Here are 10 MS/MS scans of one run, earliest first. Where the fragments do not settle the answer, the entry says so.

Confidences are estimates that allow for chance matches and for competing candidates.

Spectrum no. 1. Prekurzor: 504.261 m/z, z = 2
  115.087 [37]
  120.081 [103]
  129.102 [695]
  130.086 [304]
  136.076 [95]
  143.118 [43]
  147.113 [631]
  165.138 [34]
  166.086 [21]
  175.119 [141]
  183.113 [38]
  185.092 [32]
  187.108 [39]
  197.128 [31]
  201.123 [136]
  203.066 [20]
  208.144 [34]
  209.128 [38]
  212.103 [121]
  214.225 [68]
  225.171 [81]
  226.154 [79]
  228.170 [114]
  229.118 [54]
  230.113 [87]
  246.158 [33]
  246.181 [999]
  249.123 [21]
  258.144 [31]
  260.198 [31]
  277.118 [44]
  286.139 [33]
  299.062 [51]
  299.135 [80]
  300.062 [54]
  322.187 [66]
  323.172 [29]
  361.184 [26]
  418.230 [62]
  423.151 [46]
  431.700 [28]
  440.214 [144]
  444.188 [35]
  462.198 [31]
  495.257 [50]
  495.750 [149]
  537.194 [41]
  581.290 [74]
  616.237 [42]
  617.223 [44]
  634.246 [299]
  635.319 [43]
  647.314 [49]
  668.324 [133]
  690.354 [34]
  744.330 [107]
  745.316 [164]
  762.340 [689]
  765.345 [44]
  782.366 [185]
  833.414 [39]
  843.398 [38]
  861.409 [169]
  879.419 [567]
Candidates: {"KPNSYGDVK": "99%"}
Chemical formula: C44H70N12O15
Measured neutral mass: 1006.507 Da
Specificity: one end was not made by the enzyme
Stretches of unproven order: none
Peak annotations:
  115.087 [37] <none>
  120.081 [103] <none>
  129.102 [695] <y1-H2O>
  130.086 [304] <y1-NH3>
  136.076 [95] <imm(Y)>
  143.118 [43] <none>
  147.113 [631] <y1>
  165.138 [34] <none>
  166.086 [21] <none>
  175.119 [141] <none>
  183.113 [38] <none>
  185.092 [32] <none>
  187.108 [39] <none>
  197.128 [31] <none>
  201.123 [136] <none>
  203.066 [20] <none>
  208.144 [34] <b2-H2O>
  209.128 [38] <b2-NH3>
  212.103 [121] <int PN>
  214.225 [68] <none>
  225.171 [81] <none>
  226.154 [79] <b2>
  228.170 [114] <y2-H2O>
  229.118 [54] <none>
  230.113 [87] <none>
  246.158 [33] <none>
  246.181 [999] <y2>
  249.123 [21] <none>
  258.144 [31] <none>
  260.198 [31] <none>
  277.118 [44] <none>
  286.139 [33] <none>
  299.062 [51] <none>
  299.135 [80] <int PNS>
  300.062 [54] <none>
  322.187 [66] <b3-H2O>
  323.172 [29] <b3-NH3>
  361.184 [26] <none>
  418.230 [62] <y4>
  423.151 [46] <int SYGD>
  431.700 [28] <y8-NH3++>
  440.214 [144] <y8++>
  444.188 [35] <none>
  462.198 [31] <int PNSY>
  495.257 [50] <prec-H2O++>
  495.750 [149] <prec-NH3++>
  537.194 [41] <none>
  581.290 [74] <y5>
  616.237 [42] <none>
  617.223 [44] <none>
  634.246 [299] <int PNSYGD>
  635.319 [43] <none>
  647.314 [49] <b6>
  668.324 [133] <y6>
  690.354 [34] <none>
  744.330 [107] <b7-H2O>
  745.316 [164] <b7-NH3>
  762.340 [689] <b7>
  765.345 [44] <y7-NH3>
  782.366 [185] <y7>
  833.414 [39] <a8>
  843.398 [38] <b8-H2O>
  861.409 [169] <b8>
  879.419 [567] <y8>

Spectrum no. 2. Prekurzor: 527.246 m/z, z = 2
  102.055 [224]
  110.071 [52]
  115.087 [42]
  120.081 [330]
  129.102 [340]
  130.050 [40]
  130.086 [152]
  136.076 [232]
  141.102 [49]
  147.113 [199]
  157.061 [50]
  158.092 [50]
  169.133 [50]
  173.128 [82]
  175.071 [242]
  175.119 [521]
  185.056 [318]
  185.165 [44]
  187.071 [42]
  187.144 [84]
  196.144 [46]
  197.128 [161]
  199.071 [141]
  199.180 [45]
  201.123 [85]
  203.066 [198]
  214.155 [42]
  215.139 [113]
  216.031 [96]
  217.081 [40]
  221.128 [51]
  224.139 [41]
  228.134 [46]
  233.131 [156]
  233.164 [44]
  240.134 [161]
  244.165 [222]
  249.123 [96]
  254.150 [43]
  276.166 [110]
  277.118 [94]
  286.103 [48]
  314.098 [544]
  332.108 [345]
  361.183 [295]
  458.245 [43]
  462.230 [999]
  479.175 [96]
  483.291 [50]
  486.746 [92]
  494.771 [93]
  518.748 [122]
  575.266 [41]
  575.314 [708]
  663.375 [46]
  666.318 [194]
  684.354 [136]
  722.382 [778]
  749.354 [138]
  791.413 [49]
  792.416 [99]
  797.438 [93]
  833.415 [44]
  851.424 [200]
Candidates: {"DSEFITGER": "99%"}
Chemical formula: C44H68N12O18
Measured neutral mass: 1052.477 Da
Specificity: one end was not made by the enzyme
Stretches of unproven order: D1-S2, G7-E8
Peak annotations:
  102.055 [224] <imm(E)>
  110.071 [52] <none>
  115.087 [42] <none>
  120.081 [330] <imm(F)>
  129.102 [340] <none>
  130.050 [40] <none>
  130.086 [152] <none>
  136.076 [232] <none>
  141.102 [49] <none>
  147.113 [199] <none>
  157.061 [50] <none>
  158.092 [50] <y1-NH3>
  169.133 [50] <none>
  173.128 [82] <none>
  175.071 [242] <a2>
  175.119 [521] <y1>
  185.056 [318] <b2-H2O>
  185.165 [44] <none>
  187.071 [42] <int GE>
  187.144 [84] <int IT-CO>
  196.144 [46] <none>
  197.128 [161] <int IT-H2O>
  199.071 [141] <int SE-H2O>
  199.180 [45] <none>
  201.123 [85] <none>
  203.066 [198] <b2>
  214.155 [42] <none>
  215.139 [113] <int IT>
  216.031 [96] <none>
  217.081 [40] <int SE>
  221.128 [51] <none>
  224.139 [41] <none>
  228.134 [46] <none>
  233.131 [156] <none>
  233.164 [44] <none>
  240.134 [161] <none>
  244.165 [222] <none>
  249.123 [96] <int EF-CO>
  254.150 [43] <none>
  276.166 [110] <none>
  277.118 [94] <int EF>
  286.103 [48] <none>
  314.098 [544] <b3-H2O>
  332.108 [345] <b3>
  361.183 [295] <y3>
  458.245 [43] <none>
  462.230 [999] <y4>
  479.175 [96] <b4>
  483.291 [50] <none>
  486.746 [92] <none>
  494.771 [93] <none>
  518.748 [122] <none>
  575.266 [41] <none>
  575.314 [708] <y5>
  663.375 [46] <none>
  666.318 [194] <none>
  684.354 [136] <none>
  722.382 [778] <y6>
  749.354 [138] <none>
  791.413 [49] <none>
  792.416 [99] <none>
  797.438 [93] <none>
  833.415 [44] <y7-H2O>
  851.424 [200] <y7>

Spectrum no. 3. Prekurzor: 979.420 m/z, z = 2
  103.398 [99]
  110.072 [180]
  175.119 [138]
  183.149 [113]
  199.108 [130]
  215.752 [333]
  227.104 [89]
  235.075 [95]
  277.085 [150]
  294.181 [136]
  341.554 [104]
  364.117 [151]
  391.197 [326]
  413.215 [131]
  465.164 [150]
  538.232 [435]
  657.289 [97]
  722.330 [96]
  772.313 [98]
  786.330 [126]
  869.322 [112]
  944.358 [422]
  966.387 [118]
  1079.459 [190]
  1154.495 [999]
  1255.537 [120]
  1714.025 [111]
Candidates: {"EPISM(+15.99)ETPIGDDEDSHLG": "90%"}
Chemical formula: C80H124N20O35S
Measured neutral mass: 1956.825 Da
Specificity: one end was not made by the enzyme
Stretches of unproven order: E1-P2, I3-E6, P8-I9, G10-D11, E13-D14, S15-G18
Peak annotations:
  103.398 [99] <none>
  110.072 [180] <imm(H)>
  175.119 [138] <none>
  183.149 [113] <none>
  199.108 [130] <a2>
  215.752 [333] <none>
  227.104 [89] <b2>
  235.075 [95] <int SM(+15.99)>
  277.085 [150] <int M(+15.99)E>
  294.181 [136] <none>
  341.554 [104] <none>
  364.117 [151] <int SM(+15.99)E>
  391.197 [326] <none>
  413.215 [131] <y4>
  465.164 [150] <int SM(+15.99)ET>
  538.232 [435] <none>
  657.289 [97] <y6>
  722.330 [96] <none>
  772.313 [98] <y7>
  786.330 [126] <b7-H2O>
  869.322 [112] <y8-H2O>
  944.358 [422] <y9>
  966.387 [118] <none>
  1079.459 [190] <none>
  1154.495 [999] <y11>
  1255.537 [120] <y12>
  1714.025 [111] <none>

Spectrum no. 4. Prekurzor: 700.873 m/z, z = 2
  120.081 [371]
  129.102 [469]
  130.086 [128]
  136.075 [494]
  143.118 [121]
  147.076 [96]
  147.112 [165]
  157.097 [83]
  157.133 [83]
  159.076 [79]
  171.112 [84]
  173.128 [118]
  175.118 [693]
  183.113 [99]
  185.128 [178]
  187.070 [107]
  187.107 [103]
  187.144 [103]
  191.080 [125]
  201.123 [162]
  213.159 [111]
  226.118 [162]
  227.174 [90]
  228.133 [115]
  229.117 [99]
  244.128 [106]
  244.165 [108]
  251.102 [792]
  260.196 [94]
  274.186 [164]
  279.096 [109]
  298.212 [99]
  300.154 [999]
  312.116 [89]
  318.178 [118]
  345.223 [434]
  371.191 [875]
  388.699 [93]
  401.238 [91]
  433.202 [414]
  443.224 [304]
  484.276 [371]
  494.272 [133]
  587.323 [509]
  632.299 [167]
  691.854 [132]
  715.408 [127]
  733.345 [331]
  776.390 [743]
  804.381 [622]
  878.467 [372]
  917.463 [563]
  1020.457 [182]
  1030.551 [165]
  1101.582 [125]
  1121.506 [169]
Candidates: {"ADIAIIATAQN(+0.98)GNK": "90%", "ADIAIIATAQNGN(+0.98)K": "5%"}
Chemical formula: C59H101N17O22
Measured neutral mass: 1399.731 Da
Stretches of unproven order: A1-D2, A9-Q10, G12-N13
Peak annotations (first sequence):
  120.081 [371] <none>
  129.102 [469] <y1-H2O>
  130.086 [128] <y1-NH3>
  136.075 [494] <none>
  143.118 [121] <none>
  147.076 [96] <none>
  147.112 [165] <y1>
  157.097 [83] <none>
  157.133 [83] <none>
  159.076 [79] <a2>
  171.112 [84] <none>
  173.128 [118] <none>
  175.118 [693] <none>
  183.113 [99] <none>
  185.128 [178] <none>
  187.070 [107] <b2>
  187.107 [103] <none>
  187.144 [103] <none>
  191.080 [125] <none>
  201.123 [162] <none>
  213.159 [111] <none>
  226.118 [162] <none>
  227.174 [90] <none>
  228.133 [115] <none>
  229.117 [99] <none>
  244.128 [106] <y2-NH3>
  244.165 [108] <none>
  251.102 [792] <none>
  260.196 [94] <none>
  274.186 [164] <none>
  279.096 [109] <none>
  298.212 [99] <int IAI>
  300.154 [999] <b3>
  312.116 [89] <none>
  318.178 [118] <y3>
  345.223 [434] <none>
  371.191 [875] <b4>
  388.699 [93] <none>
  401.238 [91] <none>
  433.202 [414] <y4>
  443.224 [304] <none>
  484.276 [371] <b5>
  494.272 [133] <none>
  587.323 [509] <none>
  632.299 [167] <y6>
  691.854 [132] <none>
  715.408 [127] <none>
  733.345 [331] <y7>
  776.390 [743] <none>
  804.381 [622] <y8>
  878.467 [372] <none>
  917.463 [563] <y9>
  1020.457 [182] <none>
  1030.551 [165] <y10>
  1101.582 [125] <y11>
  1121.506 [169] <none>

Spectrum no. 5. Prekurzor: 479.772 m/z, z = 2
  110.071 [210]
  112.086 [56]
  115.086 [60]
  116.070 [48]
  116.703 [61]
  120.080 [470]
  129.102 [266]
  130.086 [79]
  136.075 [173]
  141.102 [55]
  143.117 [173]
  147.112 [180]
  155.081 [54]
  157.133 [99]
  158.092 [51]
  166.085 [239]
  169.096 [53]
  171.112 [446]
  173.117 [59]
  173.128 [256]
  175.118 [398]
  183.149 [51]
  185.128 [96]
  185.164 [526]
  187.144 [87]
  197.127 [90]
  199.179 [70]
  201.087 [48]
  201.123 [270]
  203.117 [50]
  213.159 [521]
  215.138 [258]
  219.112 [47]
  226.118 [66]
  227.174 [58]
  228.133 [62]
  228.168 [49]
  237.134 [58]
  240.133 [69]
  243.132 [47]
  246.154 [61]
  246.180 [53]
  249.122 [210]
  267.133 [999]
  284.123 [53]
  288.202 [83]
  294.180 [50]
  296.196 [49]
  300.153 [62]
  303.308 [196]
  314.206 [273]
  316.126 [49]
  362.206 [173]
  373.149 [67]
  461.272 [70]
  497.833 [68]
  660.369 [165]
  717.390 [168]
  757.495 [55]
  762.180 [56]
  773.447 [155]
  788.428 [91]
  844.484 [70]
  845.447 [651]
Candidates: {"IGAGPW(+31.99)VVK": "85%"}
Chemical formula: C45H71N11O12
Measured neutral mass: 957.529 Da
Stretches of unproven order: P5-V7
Peak annotations:
  110.071 [210] <none>
  112.086 [56] <none>
  115.086 [60] <none>
  116.070 [48] <none>
  116.703 [61] <none>
  120.080 [470] <none>
  129.102 [266] <y1-H2O>
  130.086 [79] <y1-NH3>
  136.075 [173] <none>
  141.102 [55] <none>
  143.117 [173] <a2>
  147.112 [180] <y1>
  155.081 [54] <none>
  157.133 [99] <none>
  158.092 [51] <none>
  166.085 [239] <none>
  169.096 [53] <none>
  171.112 [446] <b2>
  173.117 [59] <none>
  173.128 [256] <none>
  175.118 [398] <none>
  183.149 [51] <none>
  185.128 [96] <none>
  185.164 [526] <none>
  187.144 [87] <none>
  197.127 [90] <none>
  199.179 [70] <none>
  201.087 [48] <none>
  201.123 [270] <none>
  203.117 [50] <none>
  213.159 [521] <none>
  215.138 [258] <none>
  219.112 [47] <none>
  226.118 [66] <int AGP>
  227.174 [58] <none>
  228.133 [62] <none>
  228.168 [49] <y2-H2O>
  237.134 [58] <none>
  240.133 [69] <none>
  243.132 [47] <none>
  246.154 [61] <none>
  246.180 [53] <y2>
  249.122 [210] <none>
  267.133 [999] <none>
  284.123 [53] <none>
  288.202 [83] <none>
  294.180 [50] <none>
  296.196 [49] <none>
  300.153 [62] <none>
  303.308 [196] <none>
  314.206 [273] <none>
  316.126 [49] <none>
  362.206 [173] <none>
  373.149 [67] <int GPW(+31.99)>
  461.272 [70] <none>
  497.833 [68] <none>
  660.369 [165] <y5>
  717.390 [168] <y6>
  757.495 [55] <none>
  762.180 [56] <none>
  773.447 [155] <none>
  788.428 [91] <y7>
  844.484 [70] <none>
  845.447 [651] <y8>

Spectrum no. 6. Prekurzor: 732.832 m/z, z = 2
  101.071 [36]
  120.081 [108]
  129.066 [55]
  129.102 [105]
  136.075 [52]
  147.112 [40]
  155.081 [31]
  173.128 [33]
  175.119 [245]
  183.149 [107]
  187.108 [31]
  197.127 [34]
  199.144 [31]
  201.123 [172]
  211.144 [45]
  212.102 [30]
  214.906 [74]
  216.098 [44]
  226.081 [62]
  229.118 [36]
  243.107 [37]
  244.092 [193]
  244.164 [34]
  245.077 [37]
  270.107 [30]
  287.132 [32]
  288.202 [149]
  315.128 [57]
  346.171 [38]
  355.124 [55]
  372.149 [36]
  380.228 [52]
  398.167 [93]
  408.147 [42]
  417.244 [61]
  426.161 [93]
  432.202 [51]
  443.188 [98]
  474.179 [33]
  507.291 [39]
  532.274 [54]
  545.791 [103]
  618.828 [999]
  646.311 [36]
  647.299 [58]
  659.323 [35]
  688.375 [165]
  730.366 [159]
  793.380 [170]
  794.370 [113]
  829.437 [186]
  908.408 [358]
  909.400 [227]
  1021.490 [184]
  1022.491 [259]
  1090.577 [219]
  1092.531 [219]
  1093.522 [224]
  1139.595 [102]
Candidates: {"GANEAIDFN(+0.98)DELR": "60%", "GAN(+0.98)EAIDFNDELR": "30%"}
Measured neutral mass: 1463.649 Da
Peak annotations (first sequence):
  101.071 [36] <a2>
  120.081 [108] <imm(F)>
  129.066 [55] <b2>
  129.102 [105] <none>
  136.075 [52] <none>
  147.112 [40] <none>
  155.081 [31] <none>
  173.128 [33] <none>
  175.119 [245] <y1>
  183.149 [107] <none>
  187.108 [31] <none>
  197.127 [34] <none>
  199.144 [31] <none>
  201.123 [172] <none>
  211.144 [45] <none>
  212.102 [30] <none>
  214.906 [74] <none>
  216.098 [44] <none>
  226.081 [62] <b3-NH3>
  229.118 [36] <none>
  243.107 [37] <b3>
  244.092 [193] <none>
  244.164 [34] <none>
  245.077 [37] <none>
  270.107 [30] <none>
  287.132 [32] <none>
  288.202 [149] <y2>
  315.128 [57] <int ANE>
  346.171 [38] <none>
  355.124 [55] <b4-NH3>
  372.149 [36] <b4>
  380.228 [52] <none>
  398.167 [93] <none>
  408.147 [42] <none>
  417.244 [61] <y3>
  426.161 [93] <b5-NH3>
  432.202 [51] <none>
  443.188 [98] <b5>
  474.179 [33] <none>
  507.291 [39] <none>
  532.274 [54] <y4>
  545.791 [103] <none>
  618.828 [999] <none>
  646.311 [36] <none>
  647.299 [58] <y5>
  659.323 [35] <none>
  688.375 [165] <none>
  730.366 [159] <none>
  793.380 [170] <none>
  794.370 [113] <y6>
  829.437 [186] <none>
  908.408 [358] <none>
  909.400 [227] <y7>
  1021.490 [184] <none>
  1022.491 [259] <y8>
  1090.577 [219] <none>
  1092.531 [219] <none>
  1093.522 [224] <y9>
  1139.595 [102] <none>

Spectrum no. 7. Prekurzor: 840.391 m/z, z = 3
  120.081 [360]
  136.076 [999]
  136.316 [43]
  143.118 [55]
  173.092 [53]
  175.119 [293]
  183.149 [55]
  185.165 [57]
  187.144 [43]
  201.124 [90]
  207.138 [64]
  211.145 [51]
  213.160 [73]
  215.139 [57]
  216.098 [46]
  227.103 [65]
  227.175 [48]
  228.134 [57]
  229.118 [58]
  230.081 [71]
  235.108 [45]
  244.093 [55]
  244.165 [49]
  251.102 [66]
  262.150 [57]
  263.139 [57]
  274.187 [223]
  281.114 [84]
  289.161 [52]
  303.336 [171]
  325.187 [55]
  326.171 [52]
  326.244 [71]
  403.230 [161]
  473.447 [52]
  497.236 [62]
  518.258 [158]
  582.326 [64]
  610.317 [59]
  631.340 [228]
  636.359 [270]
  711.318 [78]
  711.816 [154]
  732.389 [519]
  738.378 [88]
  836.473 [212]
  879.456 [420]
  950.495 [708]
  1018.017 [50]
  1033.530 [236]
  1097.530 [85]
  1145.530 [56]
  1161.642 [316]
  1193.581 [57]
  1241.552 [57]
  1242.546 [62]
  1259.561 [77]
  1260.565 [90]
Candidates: {"LN(+0.98)GGGPLGAYNENYM(+15.99)AFTLDEVR as its M+1 isotope": "90%"}
Chemical formula: C110H164N28O38S
Measured neutral mass: 2518.151 Da (M+1 peak)
Stretches of unproven order: L1-N2, G3-P6, G8-A9, Y10-Y14
Peak annotations:
  120.081 [360] <imm(F)>
  136.076 [999] <imm(Y)>
  136.316 [43] <none>
  143.118 [55] <none>
  173.092 [53] <none>
  175.119 [293] <y1>
  183.149 [55] <int PL-CO>
  185.165 [57] <none>
  187.144 [43] <int TL-CO>
  201.124 [90] <a2>
  207.138 [64] <none>
  211.145 [51] <int PL>
  213.160 [73] <none>
  215.139 [57] <int TL>
  216.098 [46] <int NE-CO>
  227.103 [65] <none>
  227.175 [48] <none>
  228.134 [57] <none>
  229.118 [58] <b2>
  230.081 [71] <none>
  235.108 [45] <int AY>
  244.093 [55] <int NE>
  244.165 [49] <none>
  251.102 [66] <none>
  262.150 [57] <none>
  263.139 [57] <none>
  274.187 [223] <y2>
  281.114 [84] <none>
  289.161 [52] <none>
  303.336 [171] <none>
  325.187 [55] <int GGPL>
  326.171 [52] <none>
  326.244 [71] <none>
  403.230 [161] <y3>
  473.447 [52] <none>
  497.236 [62] <b6>
  518.258 [158] <y4>
  582.326 [64] <a7>
  610.317 [59] <b7>
  631.340 [228] <y5>
  636.359 [270] <none>
  711.318 [78] <none>
  711.816 [154] <none>
  732.389 [519] <y6>
  738.378 [88] <b9>
  836.473 [212] <none>
  879.456 [420] <y7>
  950.495 [708] <y8>
  1018.017 [50] <none>
  1033.530 [236] <y9-CH4SO>
  1097.530 [85] <y9>
  1145.530 [56] <y21++>
  1161.642 [316] <none>
  1193.581 [57] <none>
  1241.552 [57] <b13-NH3>
  1242.546 [62] <b13-NH3 isotope>
  1259.561 [77] <none>
  1260.565 [90] <none>

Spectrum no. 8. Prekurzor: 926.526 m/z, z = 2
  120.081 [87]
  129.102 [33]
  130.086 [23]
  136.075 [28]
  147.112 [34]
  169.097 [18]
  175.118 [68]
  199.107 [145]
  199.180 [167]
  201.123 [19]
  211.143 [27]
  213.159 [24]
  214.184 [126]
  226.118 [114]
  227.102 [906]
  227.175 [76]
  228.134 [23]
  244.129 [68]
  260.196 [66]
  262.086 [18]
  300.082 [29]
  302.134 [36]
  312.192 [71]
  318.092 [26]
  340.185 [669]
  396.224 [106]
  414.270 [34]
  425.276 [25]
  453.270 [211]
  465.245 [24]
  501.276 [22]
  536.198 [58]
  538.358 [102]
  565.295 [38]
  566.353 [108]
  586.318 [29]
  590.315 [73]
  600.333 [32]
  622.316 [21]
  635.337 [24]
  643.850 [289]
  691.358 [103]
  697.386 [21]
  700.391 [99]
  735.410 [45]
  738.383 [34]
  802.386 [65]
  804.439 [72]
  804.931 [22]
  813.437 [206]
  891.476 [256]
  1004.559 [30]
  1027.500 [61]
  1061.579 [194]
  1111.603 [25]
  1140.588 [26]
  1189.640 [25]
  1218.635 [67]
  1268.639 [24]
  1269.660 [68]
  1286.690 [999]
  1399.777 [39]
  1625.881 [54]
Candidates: unknown
Measured neutral mass: 1851.037 Da

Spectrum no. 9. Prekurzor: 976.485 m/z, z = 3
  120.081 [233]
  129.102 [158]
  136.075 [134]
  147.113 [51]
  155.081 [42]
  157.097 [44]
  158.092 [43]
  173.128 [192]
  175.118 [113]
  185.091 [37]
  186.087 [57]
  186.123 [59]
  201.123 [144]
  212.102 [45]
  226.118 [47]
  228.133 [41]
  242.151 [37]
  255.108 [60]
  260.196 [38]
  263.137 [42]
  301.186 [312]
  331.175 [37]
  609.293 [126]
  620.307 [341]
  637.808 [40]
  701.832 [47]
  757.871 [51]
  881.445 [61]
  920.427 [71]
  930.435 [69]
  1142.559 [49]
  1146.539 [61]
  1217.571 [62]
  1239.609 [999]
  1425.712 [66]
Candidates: {"NASLGEM(+15.99)ISNLAGAGVSVPGGFATTAQAYR as its M+1 isotope": "90%"}
Chemical formula: C125H200N36O43S
Measured neutral mass: 2926.433 Da (M+1 peak)
Stretches of unproven order: N1-A2, S3-L11, G13-V16, S17-V18, G20-F22, A23-Y29
Peak annotations:
  120.081 [233] <imm(F)>
  129.102 [158] <int GV-CO>
  136.075 [134] <imm(Y)>
  147.113 [51] <none>
  155.081 [42] <int PG>
  157.097 [44] <int GV>
  158.092 [43] <a2>
  173.128 [192] <int SL-CO>
  175.118 [113] <y1>
  185.091 [37] <none>
  186.087 [57] <b2>
  186.123 [59] <none>
  201.123 [144] <int SL>
  212.102 [45] <int PGG>
  226.118 [47] <none>
  228.133 [41] <int NL>
  242.151 [37] <int LAG>
  255.108 [60] <b3-H2O>
  260.196 [38] <none>
  263.137 [42] <none>
  301.186 [312] <none>
  331.175 [37] <none>
  609.293 [126] <none>
  620.307 [341] <y12++>
  637.808 [40] <none>
  701.832 [47] <none>
  757.871 [51] <none>
  881.445 [61] <y8>
  920.427 [71] <none>
  930.435 [69] <none>
  1142.559 [49] <y11>
  1146.539 [61] <b11>
  1217.571 [62] <b12>
  1239.609 [999] <y12>
  1425.712 [66] <y14>

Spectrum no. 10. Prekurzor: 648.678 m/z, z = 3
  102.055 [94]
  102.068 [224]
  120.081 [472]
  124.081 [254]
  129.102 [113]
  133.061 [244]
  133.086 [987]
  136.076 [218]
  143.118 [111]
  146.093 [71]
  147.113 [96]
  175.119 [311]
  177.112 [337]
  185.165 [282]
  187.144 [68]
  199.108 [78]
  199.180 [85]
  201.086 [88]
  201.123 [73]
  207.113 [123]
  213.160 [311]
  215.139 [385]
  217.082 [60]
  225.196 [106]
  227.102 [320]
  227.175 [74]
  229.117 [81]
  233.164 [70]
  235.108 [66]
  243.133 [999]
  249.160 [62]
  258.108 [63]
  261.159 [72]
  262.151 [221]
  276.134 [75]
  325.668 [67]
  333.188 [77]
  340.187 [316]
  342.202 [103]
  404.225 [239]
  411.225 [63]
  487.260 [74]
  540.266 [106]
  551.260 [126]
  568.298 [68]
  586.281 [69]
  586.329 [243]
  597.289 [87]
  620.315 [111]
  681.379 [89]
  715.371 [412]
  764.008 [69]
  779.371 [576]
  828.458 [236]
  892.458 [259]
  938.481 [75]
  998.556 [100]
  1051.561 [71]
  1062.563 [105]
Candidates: {"IEVPEIAEGLIEVM(+15.99)AASR as its M+1 isotope": "99%"}
Chemical formula: C84H143N21O29S
Measured neutral mass: 1943.012 Da (M+1 peak)
Stretches of unproven order: I1-E2, P4-E5, A7-E8
Peak annotations:
  102.055 [94] <imm(E)>
  102.068 [224] <none>
  120.081 [472] <none>
  124.081 [254] <none>
  129.102 [113] <none>
  133.061 [244] <none>
  133.086 [987] <none>
  136.076 [218] <none>
  143.118 [111] <none>
  146.093 [71] <none>
  147.113 [96] <none>
  175.119 [311] <y1>
  177.112 [337] <none>
  185.165 [282] <none>
  187.144 [68] <none>
  199.108 [78] <none>
  199.180 [85] <none>
  201.086 [88] <none>
  201.123 [73] <none>
  207.113 [123] <none>
  213.160 [311] <none>
  215.139 [385] <a2>
  217.082 [60] <none>
  225.196 [106] <none>
  227.102 [320] <none>
  227.175 [74] <none>
  229.117 [81] <none>
  233.164 [70] <none>
  235.108 [66] <none>
  243.133 [999] <b2>
  249.160 [62] <none>
  258.108 [63] <int AEG>
  261.159 [72] <none>
  262.151 [221] <y2>
  276.134 [75] <y5++>
  325.668 [67] <y6++>
  333.188 [77] <y3>
  340.187 [316] <int PEI>
  342.202 [103] <b3>
  404.225 [239] <y4>
  411.225 [63] <int PEIA>
  487.260 [74] <y5-CH4SO>
  540.266 [106] <int PEIAE>
  551.260 [126] <y5>
  568.298 [68] <b5>
  586.281 [69] <none>
  586.329 [243] <y6-CH4SO>
  597.289 [87] <int PEIAEG>
  620.315 [111] <none>
  681.379 [89] <b6>
  715.371 [412] <y7-CH4SO>
  764.008 [69] <none>
  779.371 [576] <y7>
  828.458 [236] <y8-CH4SO>
  892.458 [259] <y8>
  938.481 [75] <b9>
  998.556 [100] <y10-CH4SO>
  1051.561 [71] <b10>
  1062.563 [105] <y10>

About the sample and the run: Digested with trypsin. Mass spectrometer used: Q Exactive HF.